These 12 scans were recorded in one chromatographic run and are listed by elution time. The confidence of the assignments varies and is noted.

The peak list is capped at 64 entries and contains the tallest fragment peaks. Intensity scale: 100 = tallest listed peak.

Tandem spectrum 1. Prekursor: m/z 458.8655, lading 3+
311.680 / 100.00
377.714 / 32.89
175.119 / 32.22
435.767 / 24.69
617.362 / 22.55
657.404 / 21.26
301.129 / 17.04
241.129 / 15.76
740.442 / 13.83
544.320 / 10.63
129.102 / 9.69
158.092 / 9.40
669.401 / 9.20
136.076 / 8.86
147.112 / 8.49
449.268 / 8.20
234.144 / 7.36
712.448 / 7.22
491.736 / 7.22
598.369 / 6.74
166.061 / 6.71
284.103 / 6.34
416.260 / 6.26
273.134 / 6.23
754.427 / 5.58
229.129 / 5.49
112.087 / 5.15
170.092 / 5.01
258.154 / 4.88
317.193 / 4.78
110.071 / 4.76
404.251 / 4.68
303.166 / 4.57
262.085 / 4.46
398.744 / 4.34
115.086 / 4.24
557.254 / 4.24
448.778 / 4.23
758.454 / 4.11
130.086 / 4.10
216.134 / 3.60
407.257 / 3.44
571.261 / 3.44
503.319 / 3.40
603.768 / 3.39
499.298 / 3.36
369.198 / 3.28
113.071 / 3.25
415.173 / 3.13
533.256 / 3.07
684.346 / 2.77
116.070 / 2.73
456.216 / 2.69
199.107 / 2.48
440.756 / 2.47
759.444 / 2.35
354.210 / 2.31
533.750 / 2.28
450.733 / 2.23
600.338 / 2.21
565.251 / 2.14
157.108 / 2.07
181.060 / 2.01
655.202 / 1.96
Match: NM[Oxidation]MAACDPRHGR [95%]
Share of listed intensity explained: 33%
Measured neutral mass: 1373.575 Da
Matched peaks: {"y5²⁺": 311.680, "y1": 175.119, "y1-NH3": 158.092, "y9²⁺": 491.736, "immonium R-NH3": 112.087, "immonium H": 110.071, "y5-NH3²⁺": 303.166, "b2": 262.085, "y10²⁺": 557.254, "y3": 369.198, "y8²⁺": 456.216, "y1-H2O": 157.108}

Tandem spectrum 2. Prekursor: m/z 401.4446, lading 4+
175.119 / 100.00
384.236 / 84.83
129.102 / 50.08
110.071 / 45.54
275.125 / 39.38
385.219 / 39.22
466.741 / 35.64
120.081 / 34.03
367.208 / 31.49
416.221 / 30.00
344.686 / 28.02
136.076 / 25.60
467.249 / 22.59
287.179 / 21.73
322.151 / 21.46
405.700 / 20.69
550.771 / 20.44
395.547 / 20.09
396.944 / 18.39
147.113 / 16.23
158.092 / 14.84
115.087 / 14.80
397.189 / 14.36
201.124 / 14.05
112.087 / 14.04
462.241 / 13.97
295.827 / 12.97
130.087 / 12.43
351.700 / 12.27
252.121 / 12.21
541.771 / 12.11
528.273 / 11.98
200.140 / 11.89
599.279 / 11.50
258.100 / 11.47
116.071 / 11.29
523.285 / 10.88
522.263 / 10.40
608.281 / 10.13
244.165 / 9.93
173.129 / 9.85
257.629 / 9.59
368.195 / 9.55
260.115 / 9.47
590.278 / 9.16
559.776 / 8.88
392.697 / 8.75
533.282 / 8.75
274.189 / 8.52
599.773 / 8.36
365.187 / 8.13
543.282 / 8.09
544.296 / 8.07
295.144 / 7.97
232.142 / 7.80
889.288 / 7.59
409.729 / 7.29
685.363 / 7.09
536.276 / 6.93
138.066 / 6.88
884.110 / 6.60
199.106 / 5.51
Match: HHLDGE[Dehydrated]TEEERIR [75%]; HHLDGET[Dehydrated]EEERIR [5%]; HHLD[Dehydrated]GETEEERIR [5%]
Measured neutral mass: 1601.749 Da
Matched peaks for the first candidate: {"y1": 175.119, "immonium H": 110.071, "b2": 275.125, "y7²⁺": 466.741, "y6²⁺": 416.221, "y4²⁺": 287.179, "y9²⁺": 550.771, "precursor-H2O⁴⁺": 396.944, "y1-NH3": 158.092, "precursor-NH3⁴⁺": 397.189, "immonium R-NH3": 112.087, "y5²⁺": 351.700, "b4²⁺": 252.121, "y9-H2O²⁺": 541.771, "y10-H2O²⁺": 599.279, "y8²⁺": 522.263, "y10²⁺": 608.281, "y10-NH3²⁺": 599.773, "y5-NH3": 685.363, "b2²⁺": 138.066}

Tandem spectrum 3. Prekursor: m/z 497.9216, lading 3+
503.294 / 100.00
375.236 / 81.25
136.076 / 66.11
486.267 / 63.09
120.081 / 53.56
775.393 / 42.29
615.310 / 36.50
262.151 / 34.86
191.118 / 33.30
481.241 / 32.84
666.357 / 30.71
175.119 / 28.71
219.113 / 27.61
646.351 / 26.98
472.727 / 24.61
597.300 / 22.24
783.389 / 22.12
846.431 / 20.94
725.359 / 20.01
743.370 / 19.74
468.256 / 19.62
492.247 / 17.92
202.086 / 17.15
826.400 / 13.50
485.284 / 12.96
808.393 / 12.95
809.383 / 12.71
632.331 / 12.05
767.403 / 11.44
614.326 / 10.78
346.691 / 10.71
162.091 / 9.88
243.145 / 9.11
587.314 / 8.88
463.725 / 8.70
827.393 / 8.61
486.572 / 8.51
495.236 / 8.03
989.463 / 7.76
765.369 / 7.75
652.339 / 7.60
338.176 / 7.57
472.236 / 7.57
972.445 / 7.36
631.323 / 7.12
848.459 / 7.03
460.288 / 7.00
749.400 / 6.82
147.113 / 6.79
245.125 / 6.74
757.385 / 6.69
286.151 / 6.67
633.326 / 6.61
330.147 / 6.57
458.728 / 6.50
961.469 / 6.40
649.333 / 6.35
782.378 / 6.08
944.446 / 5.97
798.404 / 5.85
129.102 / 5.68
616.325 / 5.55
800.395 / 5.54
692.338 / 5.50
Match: ERISEQT[Dehydrated]YQLSR [85%]
Share of listed intensity explained: 60%
Measured neutral mass: 1490.743 Da
Matched peaks: {"y4": 503.294, "y3": 375.236, "immonium Y": 136.076, "b4": 486.267, "b5": 615.310, "y2": 262.151, "b3-H2O²⁺": 191.118, "y5": 666.357, "y1": 175.119, "b5-H2O": 597.300, "b6-H2O": 725.359, "b6": 743.370, "b4-H2O": 468.256, "precursor-NH3³⁺": 492.247, "b7": 826.400, "y4-H2O": 485.284, "b7-H2O": 808.393, "b7-NH3": 809.383, "y4-H2O²⁺": 243.145, "a5": 587.314, "b8²⁺": 495.236, "b8": 989.463, "b8-NH3": 972.445, "y6": 749.400, "y2-NH3": 245.125, "b2": 286.151, "a8": 961.469, "y5-NH3": 649.333}

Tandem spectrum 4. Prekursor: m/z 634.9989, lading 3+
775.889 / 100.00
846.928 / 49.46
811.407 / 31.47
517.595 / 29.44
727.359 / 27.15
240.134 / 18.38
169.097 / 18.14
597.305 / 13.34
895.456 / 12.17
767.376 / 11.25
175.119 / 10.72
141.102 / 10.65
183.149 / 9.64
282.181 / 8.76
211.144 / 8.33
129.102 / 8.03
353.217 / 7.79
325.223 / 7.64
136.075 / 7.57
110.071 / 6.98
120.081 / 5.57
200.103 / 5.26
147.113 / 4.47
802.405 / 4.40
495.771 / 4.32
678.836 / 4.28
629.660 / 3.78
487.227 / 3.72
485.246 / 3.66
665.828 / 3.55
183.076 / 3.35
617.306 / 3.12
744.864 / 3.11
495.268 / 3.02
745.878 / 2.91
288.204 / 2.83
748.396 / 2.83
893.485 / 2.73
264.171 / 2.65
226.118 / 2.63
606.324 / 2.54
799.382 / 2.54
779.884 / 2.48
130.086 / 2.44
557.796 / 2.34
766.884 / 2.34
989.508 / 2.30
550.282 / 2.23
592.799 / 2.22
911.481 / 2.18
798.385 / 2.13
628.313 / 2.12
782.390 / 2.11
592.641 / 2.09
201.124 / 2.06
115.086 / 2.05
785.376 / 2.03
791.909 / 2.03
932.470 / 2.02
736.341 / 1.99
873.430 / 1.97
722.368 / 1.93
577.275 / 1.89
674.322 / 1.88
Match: LPAAPPTAPERQPSWER [99%]
Share of listed intensity explained: 72%
Measured neutral mass: 1901.975 Da
Matched peaks: {"y13²⁺": 775.889, "y15²⁺": 846.928, "y14²⁺": 811.407, "y12²⁺": 727.359, "int(PAA)": 240.134, "int(PA)": 169.097, "y16³⁺": 597.305, "y16²⁺": 895.456, "y13-NH3²⁺": 767.376, "y1": 175.119, "int(PA-CO)": 141.102, "a2": 183.149, "b3": 282.181, "b2": 211.144, "b4": 353.217, "a4": 325.223, "y14-H2O²⁺": 802.405, "y11²⁺": 678.836, "b3-H2O": 264.171, "int(QP)": 226.118, "b12-H2O²⁺": 606.324, "y13-H2O²⁺": 766.884, "y9²⁺": 592.799, "y10²⁺": 628.313, "b15-NH3²⁺": 791.909, "y4": 577.275, "y5": 674.322}

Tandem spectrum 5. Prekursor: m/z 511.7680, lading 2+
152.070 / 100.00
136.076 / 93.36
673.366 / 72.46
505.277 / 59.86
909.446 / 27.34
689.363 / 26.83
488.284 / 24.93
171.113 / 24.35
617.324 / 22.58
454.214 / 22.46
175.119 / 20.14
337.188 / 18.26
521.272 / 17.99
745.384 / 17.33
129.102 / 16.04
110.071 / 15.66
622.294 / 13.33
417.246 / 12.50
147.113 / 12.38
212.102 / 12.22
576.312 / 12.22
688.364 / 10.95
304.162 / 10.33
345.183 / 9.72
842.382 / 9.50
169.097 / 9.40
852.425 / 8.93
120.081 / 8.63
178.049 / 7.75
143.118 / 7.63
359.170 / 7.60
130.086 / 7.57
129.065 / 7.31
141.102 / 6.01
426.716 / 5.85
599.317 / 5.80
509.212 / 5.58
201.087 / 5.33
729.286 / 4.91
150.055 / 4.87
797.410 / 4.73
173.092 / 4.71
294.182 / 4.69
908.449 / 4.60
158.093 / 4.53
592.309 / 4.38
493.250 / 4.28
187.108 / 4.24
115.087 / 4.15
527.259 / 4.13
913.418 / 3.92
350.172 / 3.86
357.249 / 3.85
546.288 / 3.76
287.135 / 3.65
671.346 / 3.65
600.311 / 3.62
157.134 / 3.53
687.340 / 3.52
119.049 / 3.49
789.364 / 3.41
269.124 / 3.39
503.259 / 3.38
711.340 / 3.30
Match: IGYPAP[Oxidation]NFK [45%]; IGYP[Oxidation]APNFK [25%]
Measured neutral mass: 1021.521 Da
Matched peaks for the first candidate: {"immonium Y": 136.076, "y8": 909.446, "y6": 689.363, "b2": 171.113, "y4": 521.272, "y1-H2O": 129.102, "y1": 147.113, "y6²⁺": 345.183, "y7": 852.425, "immonium F": 120.081, "a2": 143.118, "y1-NH3": 130.086, "y7²⁺": 426.716, "y2": 294.182, "y5": 592.309, "precursor-NH3²⁺": 503.259, "b7-H2O": 711.340}

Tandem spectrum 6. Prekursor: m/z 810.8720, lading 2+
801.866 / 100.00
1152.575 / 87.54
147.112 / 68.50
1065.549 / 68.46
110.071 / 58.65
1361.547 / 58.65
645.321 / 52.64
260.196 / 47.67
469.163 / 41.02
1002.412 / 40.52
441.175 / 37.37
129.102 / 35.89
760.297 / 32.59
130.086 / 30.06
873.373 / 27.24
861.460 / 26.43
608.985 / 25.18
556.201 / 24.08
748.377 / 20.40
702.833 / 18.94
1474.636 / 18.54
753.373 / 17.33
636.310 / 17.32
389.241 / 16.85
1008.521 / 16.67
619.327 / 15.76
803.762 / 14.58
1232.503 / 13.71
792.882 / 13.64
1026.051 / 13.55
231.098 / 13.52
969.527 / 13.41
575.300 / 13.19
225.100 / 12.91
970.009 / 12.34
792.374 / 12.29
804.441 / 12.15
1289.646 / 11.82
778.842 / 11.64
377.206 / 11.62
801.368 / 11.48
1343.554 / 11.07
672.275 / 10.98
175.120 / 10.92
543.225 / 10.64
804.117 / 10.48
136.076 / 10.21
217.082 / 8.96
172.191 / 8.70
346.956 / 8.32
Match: DTDHSGFIETEELK [99%]
Share of listed intensity explained: 83%
Measured neutral mass: 1619.729 Da
Matched peaks: {"precursor-H2O²⁺": 801.866, "y10": 1152.575, "y1": 147.112, "y9": 1065.549, "immonium H": 110.071, "b12": 1361.547, "y11²⁺": 645.321, "y2": 260.196, "b4": 469.163, "b9": 1002.412, "a4": 441.175, "y1-H2O": 129.102, "b7": 760.297, "y1-NH3": 130.086, "b8": 873.373, "y7": 861.460, "b5": 556.201, "y6": 748.377, "y12²⁺": 702.833, "b13": 1474.636, "y13²⁺": 753.373, "y11-H2O²⁺": 636.310, "y3": 389.241, "y8": 1008.521, "y5": 619.327, "b11": 1232.503, "int(ET)": 231.098, "int(HS)": 225.100, "y11": 1289.646, "b12-H2O": 1343.554, "b12-H2O²⁺": 672.275, "b10-H2O²⁺": 543.225, "b2": 217.082}

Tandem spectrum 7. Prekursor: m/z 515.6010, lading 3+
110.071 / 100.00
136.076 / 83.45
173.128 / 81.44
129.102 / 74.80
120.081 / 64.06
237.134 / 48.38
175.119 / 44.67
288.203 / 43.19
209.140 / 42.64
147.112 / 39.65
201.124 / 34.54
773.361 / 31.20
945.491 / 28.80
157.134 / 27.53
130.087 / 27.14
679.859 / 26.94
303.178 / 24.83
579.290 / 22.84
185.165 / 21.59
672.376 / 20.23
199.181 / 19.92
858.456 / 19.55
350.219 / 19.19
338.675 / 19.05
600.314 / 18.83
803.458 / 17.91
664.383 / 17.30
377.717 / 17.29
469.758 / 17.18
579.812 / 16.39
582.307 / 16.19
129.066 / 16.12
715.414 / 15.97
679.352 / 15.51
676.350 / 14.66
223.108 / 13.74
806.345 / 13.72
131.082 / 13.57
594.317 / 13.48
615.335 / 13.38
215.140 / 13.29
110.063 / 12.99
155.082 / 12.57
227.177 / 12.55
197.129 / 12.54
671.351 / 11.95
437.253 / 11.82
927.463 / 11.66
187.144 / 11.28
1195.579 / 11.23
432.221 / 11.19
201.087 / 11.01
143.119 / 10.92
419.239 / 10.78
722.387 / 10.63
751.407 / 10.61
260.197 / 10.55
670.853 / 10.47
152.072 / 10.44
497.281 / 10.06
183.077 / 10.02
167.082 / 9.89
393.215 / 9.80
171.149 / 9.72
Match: HVISYSLS[Dehydrated]PFEQR [75%]; HVISYS[Dehydrated]LSPFEQR [10%]
Measured neutral mass: 1543.781 Da
Matched peaks for the first candidate: {"immonium H": 110.071, "immonium Y": 136.076, "int(IS-CO)": 173.128, "immonium F": 120.081, "b2": 237.134, "y1": 175.119, "a2": 209.140, "int(IS)": 201.124, "y8": 945.491, "y2": 303.178, "y4": 579.290, "y7": 858.456, "b3": 350.219, "y5²⁺": 338.675, "b5": 600.314, "b5-H2O": 582.307, "y5": 676.350, "b4": 437.253, "y8-H2O": 927.463, "y10": 1195.579, "y3": 432.221, "b4-H2O": 419.239, "int(S[Dehydrated]P)": 167.082}

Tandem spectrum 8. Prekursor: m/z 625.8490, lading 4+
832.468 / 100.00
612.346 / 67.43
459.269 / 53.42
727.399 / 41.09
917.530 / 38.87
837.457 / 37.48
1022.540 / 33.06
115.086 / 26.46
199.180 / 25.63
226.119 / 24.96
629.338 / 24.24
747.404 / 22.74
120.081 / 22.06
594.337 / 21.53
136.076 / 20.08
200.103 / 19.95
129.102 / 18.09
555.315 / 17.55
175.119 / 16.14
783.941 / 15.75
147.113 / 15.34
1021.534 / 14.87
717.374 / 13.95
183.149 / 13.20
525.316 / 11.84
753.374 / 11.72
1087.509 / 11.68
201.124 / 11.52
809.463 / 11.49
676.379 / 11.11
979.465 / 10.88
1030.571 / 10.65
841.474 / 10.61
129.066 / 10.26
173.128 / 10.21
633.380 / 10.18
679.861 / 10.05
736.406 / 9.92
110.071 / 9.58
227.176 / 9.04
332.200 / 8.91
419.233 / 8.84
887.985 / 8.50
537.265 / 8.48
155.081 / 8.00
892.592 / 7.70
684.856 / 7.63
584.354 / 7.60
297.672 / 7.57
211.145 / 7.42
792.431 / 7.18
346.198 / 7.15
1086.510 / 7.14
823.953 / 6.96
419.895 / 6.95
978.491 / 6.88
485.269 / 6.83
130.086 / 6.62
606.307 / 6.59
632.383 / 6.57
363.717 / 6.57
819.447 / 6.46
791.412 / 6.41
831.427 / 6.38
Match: RPGTLSPQPLLT[Dehydrated]PQDPAALSFRR [30%]
Measured neutral mass: 2499.367 Da
Matched peaks: {"y15²⁺": 832.468, "b6": 612.346, "y8²⁺": 459.269, "y13²⁺": 727.399, "y8": 917.530, "b8": 837.457, "int(LL-CO)": 199.180, "int(PQ)": 226.119, "y11²⁺": 629.338, "immonium F": 120.081, "b6-H2O": 594.337, "y15³⁺": 555.315, "y1": 175.119, "y14²⁺": 783.941, "int(PL-CO)": 183.149, "b5": 525.316, "int(LS)": 201.124, "a8": 809.463, "b10-NH3": 1030.571, "int(LS-CO)": 173.128, "int(LL)": 227.176, "b8²⁺": 419.233, "y16-NH3²⁺": 887.985, "int(PG)": 155.081, "a6": 584.354, "b6-H2O²⁺": 297.672, "int(PL)": 211.145, "b15²⁺": 792.431, "b7-H2O²⁺": 346.198, "y15-NH3²⁺": 823.953, "y11³⁺": 419.895, "y13³⁺": 485.269, "b8-H2O": 819.447}

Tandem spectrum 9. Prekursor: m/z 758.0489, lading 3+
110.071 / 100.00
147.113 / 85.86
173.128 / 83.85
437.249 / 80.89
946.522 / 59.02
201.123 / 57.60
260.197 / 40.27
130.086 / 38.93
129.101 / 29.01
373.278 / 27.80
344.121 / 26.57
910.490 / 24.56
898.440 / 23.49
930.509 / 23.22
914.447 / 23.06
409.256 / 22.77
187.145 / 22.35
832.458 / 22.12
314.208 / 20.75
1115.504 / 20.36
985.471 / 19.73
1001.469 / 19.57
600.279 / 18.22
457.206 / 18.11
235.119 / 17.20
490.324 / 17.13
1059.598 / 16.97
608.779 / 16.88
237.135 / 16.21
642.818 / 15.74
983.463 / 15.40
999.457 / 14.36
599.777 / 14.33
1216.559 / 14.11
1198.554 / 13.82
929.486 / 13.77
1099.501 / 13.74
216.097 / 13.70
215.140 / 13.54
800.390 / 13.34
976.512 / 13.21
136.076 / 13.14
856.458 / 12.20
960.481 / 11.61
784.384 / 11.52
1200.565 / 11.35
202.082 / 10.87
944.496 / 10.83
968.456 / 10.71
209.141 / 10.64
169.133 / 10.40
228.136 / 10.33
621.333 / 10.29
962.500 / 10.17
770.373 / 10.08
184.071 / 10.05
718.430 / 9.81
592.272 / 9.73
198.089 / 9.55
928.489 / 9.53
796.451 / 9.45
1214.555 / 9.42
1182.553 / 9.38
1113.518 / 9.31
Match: RLLADEYTFAFPPHHDTIK isolated at M+1 [25%]
Measured neutral mass: 2271.125 Da (M+1 peak)
Matched peaks: {"immonium H": 110.071, "y1": 147.113, "y2": 260.197, "y1-NH3": 130.086, "y1-H2O": 129.101, "b15²⁺": 898.440, "y17²⁺": 1001.469, "immonium Y": 136.076, "y8": 944.496, "b8": 962.500}

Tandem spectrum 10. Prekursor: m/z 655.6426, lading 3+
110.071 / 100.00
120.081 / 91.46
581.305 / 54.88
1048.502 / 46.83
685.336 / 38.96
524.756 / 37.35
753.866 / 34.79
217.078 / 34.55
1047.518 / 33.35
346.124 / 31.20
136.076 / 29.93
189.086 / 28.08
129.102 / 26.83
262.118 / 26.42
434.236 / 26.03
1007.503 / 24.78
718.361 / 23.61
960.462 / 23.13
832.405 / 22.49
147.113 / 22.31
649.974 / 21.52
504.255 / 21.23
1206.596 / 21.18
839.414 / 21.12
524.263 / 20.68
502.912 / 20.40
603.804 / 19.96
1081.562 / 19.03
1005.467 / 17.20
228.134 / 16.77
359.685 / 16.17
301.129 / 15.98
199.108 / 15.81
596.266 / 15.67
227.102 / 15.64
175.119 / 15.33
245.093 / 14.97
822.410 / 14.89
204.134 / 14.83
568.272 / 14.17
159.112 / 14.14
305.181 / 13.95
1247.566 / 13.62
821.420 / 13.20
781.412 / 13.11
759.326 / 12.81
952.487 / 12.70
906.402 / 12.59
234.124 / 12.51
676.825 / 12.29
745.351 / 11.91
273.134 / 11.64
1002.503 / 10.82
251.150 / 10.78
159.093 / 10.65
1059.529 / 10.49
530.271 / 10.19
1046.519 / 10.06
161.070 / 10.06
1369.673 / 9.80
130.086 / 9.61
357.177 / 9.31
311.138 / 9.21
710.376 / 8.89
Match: SEELHYFVQNHFTSAR [99%]
Share of listed intensity explained: 61%
Measured neutral mass: 1963.906 Da
Matched peaks: {"immonium H": 110.071, "immonium F": 120.081, "y5": 581.305, "y11²⁺": 685.336, "y12²⁺": 753.866, "b2": 217.078, "b3": 346.124, "immonium Y": 136.076, "a2": 189.086, "y4": 434.236, "y6": 718.361, "y8": 960.462, "y7": 832.405, "precursor-NH3³⁺": 649.974, "y10": 1206.596, "y10²⁺": 603.804, "b8": 1005.467, "int(VQ)": 228.134, "y6²⁺": 359.685, "int(HY)": 301.129, "b5": 596.266, "y1": 175.119, "a5": 568.272, "b10": 1247.566, "b6": 759.326, "b7": 906.402, "y11-NH3²⁺": 676.825, "y12-NH3²⁺": 745.351, "int(HY-CO)": 273.134, "int(LH)": 251.150, "y9": 1059.529, "y9²⁺": 530.271, "y11": 1369.673, "int(YF)": 311.138}

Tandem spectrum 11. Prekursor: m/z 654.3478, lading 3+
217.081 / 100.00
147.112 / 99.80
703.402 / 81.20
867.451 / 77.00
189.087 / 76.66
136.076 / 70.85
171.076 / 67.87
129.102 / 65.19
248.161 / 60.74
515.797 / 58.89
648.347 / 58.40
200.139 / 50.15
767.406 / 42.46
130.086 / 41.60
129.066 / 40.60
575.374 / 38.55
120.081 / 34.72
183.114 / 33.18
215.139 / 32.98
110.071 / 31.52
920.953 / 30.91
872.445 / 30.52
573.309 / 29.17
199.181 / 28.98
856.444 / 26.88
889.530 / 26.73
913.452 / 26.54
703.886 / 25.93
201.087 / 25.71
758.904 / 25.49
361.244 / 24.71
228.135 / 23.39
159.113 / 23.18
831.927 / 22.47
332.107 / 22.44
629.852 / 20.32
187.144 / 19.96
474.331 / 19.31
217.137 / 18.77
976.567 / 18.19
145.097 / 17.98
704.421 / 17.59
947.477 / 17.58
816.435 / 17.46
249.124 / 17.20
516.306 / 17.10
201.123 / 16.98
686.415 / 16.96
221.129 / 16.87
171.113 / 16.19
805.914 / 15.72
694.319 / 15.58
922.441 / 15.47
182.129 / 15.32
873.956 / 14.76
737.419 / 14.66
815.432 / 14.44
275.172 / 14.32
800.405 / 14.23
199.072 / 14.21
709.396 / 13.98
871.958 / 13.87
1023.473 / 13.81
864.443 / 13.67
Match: QVAEQFLN[Deamidated]MRGGLGLAGAK [98%]
Share of listed intensity explained: 39%
Measured neutral mass: 1960.022 Da
Matched peaks: {"y1": 147.112, "y17²⁺": 867.451, "y1-H2O": 129.102, "y11²⁺": 515.797, "precursor-H2O³⁺": 648.347, "a2": 200.139, "y15²⁺": 767.406, "y1-NH3": 130.086, "immonium F": 120.081, "b17²⁺": 872.445, "y12²⁺": 573.309, "b8-H2O": 913.452, "y15-NH3²⁺": 758.904, "b2": 228.135, "y16²⁺": 831.927, "y13²⁺": 629.852, "b7": 816.435, "y6": 516.306, "y2-NH3": 201.123, "y8": 686.415, "y3": 275.172}

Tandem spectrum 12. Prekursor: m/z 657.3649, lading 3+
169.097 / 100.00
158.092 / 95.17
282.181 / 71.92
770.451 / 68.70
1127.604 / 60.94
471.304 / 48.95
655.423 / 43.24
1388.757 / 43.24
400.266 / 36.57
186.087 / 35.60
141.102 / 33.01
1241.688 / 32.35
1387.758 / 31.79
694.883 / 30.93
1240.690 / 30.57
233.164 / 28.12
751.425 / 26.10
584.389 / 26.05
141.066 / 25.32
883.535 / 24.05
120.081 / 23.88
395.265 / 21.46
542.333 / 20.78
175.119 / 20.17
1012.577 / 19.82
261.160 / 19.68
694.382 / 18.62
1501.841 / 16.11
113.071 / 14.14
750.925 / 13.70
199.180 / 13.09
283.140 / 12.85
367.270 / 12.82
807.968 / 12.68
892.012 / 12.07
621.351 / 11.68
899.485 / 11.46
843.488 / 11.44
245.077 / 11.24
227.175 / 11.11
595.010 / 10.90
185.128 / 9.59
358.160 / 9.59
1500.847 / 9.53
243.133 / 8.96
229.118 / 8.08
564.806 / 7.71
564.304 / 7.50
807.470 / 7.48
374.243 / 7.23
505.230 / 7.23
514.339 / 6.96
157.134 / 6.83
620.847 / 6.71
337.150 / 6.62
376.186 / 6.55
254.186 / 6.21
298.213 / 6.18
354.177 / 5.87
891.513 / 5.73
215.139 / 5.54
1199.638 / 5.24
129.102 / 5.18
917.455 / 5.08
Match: none found
Measured neutral mass: 1969.073 Da

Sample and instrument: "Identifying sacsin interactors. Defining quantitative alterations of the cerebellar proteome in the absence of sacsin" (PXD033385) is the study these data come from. Organisms in this study: Homo sapiens and Mus musculus. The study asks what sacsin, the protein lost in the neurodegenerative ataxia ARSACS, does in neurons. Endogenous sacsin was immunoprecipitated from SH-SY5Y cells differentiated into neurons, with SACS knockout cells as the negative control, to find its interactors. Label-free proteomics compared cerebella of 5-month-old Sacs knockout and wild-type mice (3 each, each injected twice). Recorded for this sample: strain: C57BL/6; material: cerebellum; genotype: wild type; extract: whole tissue lysate (8 M urea); method: Orbitrap Exploris 480. Proteolytic enzyme: trypsin. Precursor fragmentation: HCD.